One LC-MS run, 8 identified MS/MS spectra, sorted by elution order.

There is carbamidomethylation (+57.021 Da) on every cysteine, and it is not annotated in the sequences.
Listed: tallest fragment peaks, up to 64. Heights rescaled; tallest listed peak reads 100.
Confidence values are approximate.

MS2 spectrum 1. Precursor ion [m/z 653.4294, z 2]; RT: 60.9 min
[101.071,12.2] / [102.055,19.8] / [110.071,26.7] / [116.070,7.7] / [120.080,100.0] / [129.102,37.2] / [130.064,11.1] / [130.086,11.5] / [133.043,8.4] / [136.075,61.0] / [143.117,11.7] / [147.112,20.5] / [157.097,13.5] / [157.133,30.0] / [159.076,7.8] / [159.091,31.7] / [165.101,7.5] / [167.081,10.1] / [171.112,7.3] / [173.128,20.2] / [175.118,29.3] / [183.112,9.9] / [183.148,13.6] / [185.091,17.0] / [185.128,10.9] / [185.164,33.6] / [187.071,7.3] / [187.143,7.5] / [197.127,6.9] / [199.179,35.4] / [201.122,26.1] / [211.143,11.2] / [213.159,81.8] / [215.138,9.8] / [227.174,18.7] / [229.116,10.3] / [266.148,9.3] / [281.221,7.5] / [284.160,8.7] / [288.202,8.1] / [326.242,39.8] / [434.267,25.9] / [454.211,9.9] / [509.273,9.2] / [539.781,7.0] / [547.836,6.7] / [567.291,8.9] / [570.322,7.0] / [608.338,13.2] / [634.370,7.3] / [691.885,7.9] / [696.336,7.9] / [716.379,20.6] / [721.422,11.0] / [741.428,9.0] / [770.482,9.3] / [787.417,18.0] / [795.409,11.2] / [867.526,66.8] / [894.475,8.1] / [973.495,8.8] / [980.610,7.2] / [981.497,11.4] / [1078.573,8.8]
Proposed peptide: VLLLPPNTVVLK (90%)
Ions assigned: y1 147.112, y8 867.526, y8²⁺ 434.267, y9 980.610, b2 213.159, b3 326.242, y1-H2O 129.102, y1-NH3 130.086, a2 185.164, int. PPNTV 509.273, int. PPNTVV 608.338

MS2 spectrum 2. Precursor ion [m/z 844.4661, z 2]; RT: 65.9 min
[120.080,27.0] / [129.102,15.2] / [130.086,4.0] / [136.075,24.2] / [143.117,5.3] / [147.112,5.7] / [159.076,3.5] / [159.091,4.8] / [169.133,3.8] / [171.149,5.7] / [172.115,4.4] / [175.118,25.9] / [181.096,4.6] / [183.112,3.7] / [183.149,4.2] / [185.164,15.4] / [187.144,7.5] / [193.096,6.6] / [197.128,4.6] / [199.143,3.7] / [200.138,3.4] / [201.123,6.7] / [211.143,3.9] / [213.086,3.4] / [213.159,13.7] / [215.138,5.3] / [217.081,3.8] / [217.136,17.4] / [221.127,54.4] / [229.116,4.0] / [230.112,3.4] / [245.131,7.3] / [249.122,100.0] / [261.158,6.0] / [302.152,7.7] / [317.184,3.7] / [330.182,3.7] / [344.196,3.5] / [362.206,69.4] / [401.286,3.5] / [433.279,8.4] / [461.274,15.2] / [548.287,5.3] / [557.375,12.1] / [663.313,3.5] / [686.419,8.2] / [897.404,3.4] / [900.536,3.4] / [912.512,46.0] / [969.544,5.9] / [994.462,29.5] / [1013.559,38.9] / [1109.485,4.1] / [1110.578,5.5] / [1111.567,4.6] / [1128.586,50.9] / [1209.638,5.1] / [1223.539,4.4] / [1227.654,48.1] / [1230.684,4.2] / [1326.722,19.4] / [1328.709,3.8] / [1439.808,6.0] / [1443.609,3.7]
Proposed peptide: TFLVVDTPEEGVLIR (99%)
Ions assigned: y1 175.118, y3 401.286, y5 557.375, y6 686.419, y8 912.512, y9 1013.559, y10 1128.586, y11 1227.654, y12 1326.722, y13 1439.808, b2 249.122, b3 362.206, b4 461.274, y10-H2O 1110.578, y10-NH3 1111.567, y11-H2O 1209.638, b3-H2O 344.196, a2 221.127, a4 433.279, int. VV-CO 171.149, int. LV-CO 185.164, int. VV 199.143, int. LV 213.159, int. DT 217.081, int. FL 261.158, F immonium 120.080
Probably mixed in: MLGYNDPSFDELMR/2 at m/z 844.38, with b2 245.131, b3 302.152, y4 548.287, y5 663.313, y7 897.404, y8 994.462, y9 1109.485, y10 1223.539, y12 1443.609

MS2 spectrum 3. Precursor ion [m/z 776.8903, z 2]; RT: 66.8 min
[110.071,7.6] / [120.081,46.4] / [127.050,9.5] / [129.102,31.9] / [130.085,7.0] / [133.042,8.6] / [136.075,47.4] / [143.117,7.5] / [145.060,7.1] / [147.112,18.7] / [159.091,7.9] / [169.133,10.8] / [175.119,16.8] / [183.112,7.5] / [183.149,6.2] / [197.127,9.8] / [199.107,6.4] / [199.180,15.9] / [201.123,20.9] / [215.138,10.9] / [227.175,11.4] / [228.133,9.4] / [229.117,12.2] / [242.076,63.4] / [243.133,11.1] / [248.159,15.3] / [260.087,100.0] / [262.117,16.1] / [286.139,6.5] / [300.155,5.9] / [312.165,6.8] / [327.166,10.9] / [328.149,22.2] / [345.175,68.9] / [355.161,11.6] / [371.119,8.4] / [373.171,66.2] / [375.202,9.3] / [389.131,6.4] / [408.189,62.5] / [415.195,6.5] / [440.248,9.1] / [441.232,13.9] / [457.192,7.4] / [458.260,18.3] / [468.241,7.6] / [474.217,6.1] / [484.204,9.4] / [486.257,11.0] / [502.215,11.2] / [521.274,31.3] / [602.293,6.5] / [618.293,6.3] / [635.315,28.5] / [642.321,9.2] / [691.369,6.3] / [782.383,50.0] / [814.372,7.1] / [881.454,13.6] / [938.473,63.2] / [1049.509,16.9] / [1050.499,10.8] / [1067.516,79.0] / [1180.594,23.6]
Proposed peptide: GSDLIEGVFNLCTK (99%)
Ions assigned: y1 147.112, y2 248.159, y3 408.189, y4 521.274, y5 635.315, y6 782.383, y7 881.454, y7²⁺ 441.232, y8 938.473, y9 1067.516, y10 1180.594, b2 145.060, b3 260.087, b4 373.171, b5 486.257, y1-H2O 129.102, y1-NH3 130.085, y5-NH3 618.293, y9-H2O 1049.509, b2-H2O 127.050, b3-H2O 242.076, b4-H2O 355.161, b5-H2O 468.241, a4 345.175, a5 458.260, int. LI-CO 199.180, int. DL-CO 201.123, int. IE-CO 215.138, int. LI 227.175, int. NL 228.133, int. DL 229.117, int. IE 243.133, int. FN 262.117, int. EGV 286.139, int. IEG 300.155, int. FNL 375.202, F immonium 120.081, C(cam) immonium 133.042

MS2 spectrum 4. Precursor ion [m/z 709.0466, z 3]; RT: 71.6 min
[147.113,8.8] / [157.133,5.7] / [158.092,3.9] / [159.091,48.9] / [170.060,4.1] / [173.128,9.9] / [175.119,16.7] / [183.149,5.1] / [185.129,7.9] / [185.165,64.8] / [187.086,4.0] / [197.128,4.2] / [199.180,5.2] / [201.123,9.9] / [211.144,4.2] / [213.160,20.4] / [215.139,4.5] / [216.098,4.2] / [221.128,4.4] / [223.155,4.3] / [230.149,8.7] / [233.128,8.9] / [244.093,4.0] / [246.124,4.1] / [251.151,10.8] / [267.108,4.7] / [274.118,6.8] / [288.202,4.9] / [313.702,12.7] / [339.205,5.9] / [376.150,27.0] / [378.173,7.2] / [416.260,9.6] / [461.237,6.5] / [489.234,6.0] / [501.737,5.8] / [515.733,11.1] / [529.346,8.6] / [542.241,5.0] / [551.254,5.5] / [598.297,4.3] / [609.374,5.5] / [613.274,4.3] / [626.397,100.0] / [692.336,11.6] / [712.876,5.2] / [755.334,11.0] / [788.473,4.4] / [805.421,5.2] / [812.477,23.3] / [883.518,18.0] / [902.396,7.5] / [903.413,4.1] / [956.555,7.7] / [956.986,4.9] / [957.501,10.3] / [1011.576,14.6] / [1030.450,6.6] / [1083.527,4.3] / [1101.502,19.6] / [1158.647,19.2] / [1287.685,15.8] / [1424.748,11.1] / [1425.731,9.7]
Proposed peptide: VLPYDIHEFQAWPIQLR (99%)
Ions assigned: y1 175.119, y2 288.202, y3 416.260, y4 529.346, y5 626.397, y5²⁺ 313.702, y6 812.477, y7 883.518, y8 1011.576, y9 1158.647, y10 1287.685, y11 1424.748, y11²⁺ 712.876, y15²⁺ 956.986, b2 213.160, y1-NH3 158.092, y5-NH3 609.374, a2 185.165, int. LP-CO 183.149, int. LP 211.144, int. IH-CO 223.155, int. IH 251.151, int. HE 267.108, int. PIQ 339.205, int. PYD 376.150, int. LPYD 489.234, int. PYDIHE 755.334, W immonium 159.091

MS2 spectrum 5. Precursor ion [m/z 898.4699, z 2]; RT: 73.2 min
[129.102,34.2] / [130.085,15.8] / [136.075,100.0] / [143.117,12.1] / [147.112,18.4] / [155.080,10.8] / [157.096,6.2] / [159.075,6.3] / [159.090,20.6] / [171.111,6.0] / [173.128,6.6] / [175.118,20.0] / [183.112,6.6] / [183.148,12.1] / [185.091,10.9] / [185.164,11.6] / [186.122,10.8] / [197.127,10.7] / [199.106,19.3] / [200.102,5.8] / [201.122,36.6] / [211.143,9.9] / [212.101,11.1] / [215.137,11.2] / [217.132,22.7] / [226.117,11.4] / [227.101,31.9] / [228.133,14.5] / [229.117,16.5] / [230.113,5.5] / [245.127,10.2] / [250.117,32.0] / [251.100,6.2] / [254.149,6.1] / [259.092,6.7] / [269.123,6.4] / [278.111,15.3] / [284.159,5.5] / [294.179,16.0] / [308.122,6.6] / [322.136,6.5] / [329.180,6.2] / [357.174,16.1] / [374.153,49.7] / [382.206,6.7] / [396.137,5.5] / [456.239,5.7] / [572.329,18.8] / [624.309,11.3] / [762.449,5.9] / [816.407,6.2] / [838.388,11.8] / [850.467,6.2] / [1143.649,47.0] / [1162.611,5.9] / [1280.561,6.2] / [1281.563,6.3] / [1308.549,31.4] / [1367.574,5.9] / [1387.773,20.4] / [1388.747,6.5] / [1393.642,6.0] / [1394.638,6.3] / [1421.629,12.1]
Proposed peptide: TGYSPFPGNINQLLFK (90%)
Ions assigned: y1 147.112, y2 294.179, y6 762.449, y10 1143.649, y10²⁺ 572.329, y12 1387.773, b2 159.075, b3 322.136, y1-H2O 129.102, y1-NH3 130.085, int. PGN 269.123, int. GYS 308.122, int. PGNI 382.206, int. PGNINQ 624.309, Y immonium 136.075

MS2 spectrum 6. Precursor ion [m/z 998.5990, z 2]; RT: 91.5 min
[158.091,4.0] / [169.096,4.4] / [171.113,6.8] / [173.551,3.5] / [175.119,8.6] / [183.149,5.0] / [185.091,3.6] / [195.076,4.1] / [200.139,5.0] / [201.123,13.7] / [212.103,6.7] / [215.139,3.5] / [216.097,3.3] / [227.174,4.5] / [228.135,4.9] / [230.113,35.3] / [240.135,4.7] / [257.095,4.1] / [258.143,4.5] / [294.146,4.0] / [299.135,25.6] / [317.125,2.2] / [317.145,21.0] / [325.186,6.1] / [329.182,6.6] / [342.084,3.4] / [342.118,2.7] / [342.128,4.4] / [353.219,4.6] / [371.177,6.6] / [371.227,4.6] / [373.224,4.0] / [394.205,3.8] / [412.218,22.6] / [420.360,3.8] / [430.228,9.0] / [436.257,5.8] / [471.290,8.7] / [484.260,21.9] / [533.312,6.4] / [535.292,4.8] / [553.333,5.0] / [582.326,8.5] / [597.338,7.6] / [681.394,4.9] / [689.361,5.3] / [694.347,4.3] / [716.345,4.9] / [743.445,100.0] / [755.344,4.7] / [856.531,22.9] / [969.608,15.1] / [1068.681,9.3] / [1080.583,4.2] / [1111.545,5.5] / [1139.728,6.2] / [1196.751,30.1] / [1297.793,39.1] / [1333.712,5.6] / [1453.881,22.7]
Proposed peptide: TQSLLGVTGAVLLPLCLLK (99%)
Ions assigned: y4 533.312, y6 743.445, y7 856.531, y8 969.608, y9 1068.681, y10 1139.728, y11 1196.751, y12 1297.793, y14 1453.881, b2 230.113, b3 317.145, b4 430.228, b2-H2O 212.103, b3-H2O 299.135, b4-H2O 412.218, b6-H2O 582.326, b7-H2O 681.394, int. LG 171.113, int. SL 201.123, int. QS 216.097, int. LL 227.174, int. GAV 228.135, int. GVT-H2O 240.135, int. GVT 258.143, int. QSL 329.182, int. PLC 371.177, int. SLLG 371.227, int. LPLC 484.260

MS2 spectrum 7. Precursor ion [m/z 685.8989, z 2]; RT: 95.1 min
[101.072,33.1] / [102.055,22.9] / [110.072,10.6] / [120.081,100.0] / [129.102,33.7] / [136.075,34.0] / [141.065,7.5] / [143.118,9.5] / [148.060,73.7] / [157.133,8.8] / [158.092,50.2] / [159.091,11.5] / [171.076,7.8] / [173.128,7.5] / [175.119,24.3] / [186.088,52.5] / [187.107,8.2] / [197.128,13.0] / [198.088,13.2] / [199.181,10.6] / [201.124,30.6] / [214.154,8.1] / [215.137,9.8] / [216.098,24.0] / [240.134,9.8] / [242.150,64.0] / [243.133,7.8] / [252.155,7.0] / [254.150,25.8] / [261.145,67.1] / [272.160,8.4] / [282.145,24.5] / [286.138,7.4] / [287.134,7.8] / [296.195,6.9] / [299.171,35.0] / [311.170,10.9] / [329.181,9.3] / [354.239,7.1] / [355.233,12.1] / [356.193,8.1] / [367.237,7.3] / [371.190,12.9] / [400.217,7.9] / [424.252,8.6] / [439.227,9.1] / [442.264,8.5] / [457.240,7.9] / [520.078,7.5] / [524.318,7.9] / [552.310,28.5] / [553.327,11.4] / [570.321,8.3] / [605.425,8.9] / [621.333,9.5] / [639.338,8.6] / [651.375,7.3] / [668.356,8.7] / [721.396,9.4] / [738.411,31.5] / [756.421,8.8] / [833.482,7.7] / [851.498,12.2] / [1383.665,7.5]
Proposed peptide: NALGTIVSILQIE (99%)
Ions assigned: y1 148.060, y2 261.145, b2 186.088, b3 299.171, b4 356.193, b5 457.240, b6 570.321, b8 756.421, y2-H2O 243.133, y3-H2O 371.190, b3-NH3 282.145, b5-H2O 439.227, b6-H2O 552.310, b7-H2O 651.375, b8-H2O 738.411, b9-H2O 851.498, a2 158.092, int. ALG 242.150, int. LGT-H2O 254.150, int. LGT 272.160, int. ILQ 355.233, int. SILQ 442.264, Q immonium 101.072, E immonium 102.055

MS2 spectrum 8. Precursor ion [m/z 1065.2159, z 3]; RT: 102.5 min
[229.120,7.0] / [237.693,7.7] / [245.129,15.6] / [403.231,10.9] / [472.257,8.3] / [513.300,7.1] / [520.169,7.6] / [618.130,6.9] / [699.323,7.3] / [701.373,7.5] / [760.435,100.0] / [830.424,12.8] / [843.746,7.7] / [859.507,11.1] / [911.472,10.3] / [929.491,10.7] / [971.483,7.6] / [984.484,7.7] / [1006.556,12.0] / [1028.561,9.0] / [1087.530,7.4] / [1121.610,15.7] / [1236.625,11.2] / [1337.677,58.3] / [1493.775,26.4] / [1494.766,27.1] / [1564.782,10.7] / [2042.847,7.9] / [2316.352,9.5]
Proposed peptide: TASQSELLVVLDEPFAGVTDDFVPFIVER (90%)
Ions assigned: y3 403.231, y6 760.435, y7 859.507, y8 1006.556, y9 1121.610, y10 1236.625, y11 1337.677, y13 1493.775, y14 1564.782, b8 830.424, b9 929.491, b10 1028.561, b7-H2O 699.323, b9-H2O 911.472, int. LD 229.120, int. PF 245.129, int. PFAGV 472.257

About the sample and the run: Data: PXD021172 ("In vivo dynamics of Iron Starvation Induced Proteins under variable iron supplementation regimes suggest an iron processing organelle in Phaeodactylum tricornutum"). Biological source: Phaeodactylum tricornutum. Proteins were subjected to digestion with trypsin. Spectrometer: Q Exactive Plus.